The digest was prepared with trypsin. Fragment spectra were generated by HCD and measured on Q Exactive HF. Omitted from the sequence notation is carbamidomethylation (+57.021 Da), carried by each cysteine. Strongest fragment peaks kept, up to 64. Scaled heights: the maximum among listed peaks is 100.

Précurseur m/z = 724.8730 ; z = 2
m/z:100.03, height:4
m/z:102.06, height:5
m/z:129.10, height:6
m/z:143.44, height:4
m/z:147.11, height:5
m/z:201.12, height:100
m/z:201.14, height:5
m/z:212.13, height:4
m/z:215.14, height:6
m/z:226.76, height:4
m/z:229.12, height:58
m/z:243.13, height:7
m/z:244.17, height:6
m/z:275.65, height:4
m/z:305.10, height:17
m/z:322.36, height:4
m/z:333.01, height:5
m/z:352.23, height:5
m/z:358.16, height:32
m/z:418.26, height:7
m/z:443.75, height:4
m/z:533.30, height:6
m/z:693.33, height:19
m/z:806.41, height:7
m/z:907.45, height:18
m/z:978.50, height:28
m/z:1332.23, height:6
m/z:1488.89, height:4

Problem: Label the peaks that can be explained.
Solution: y1 at 147.11; y4 at 418.26; y5 at 533.30; y6 at 693.33; y7 at 806.41; y8 at 907.45; y9 at 978.50; b2 at 229.12; b3 at 358.16; y1-18 at 129.10; a2 at 201.12; internal TI at 215.14; internal IE at 243.13; Imm-E at 102.06

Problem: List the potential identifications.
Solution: DIELATICDSLAK
Match confidence: 99%

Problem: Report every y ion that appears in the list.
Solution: y1, y4, y5, y6, y7, y8 and y9.

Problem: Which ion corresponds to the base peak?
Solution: The peak at m/z 201.12 comes from a2, that is, the first 2 residues (DI), charge 1+, minus CO.

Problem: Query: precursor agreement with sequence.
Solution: From the calculated m/z, 724.8687, an error of +5.9 ppm follows.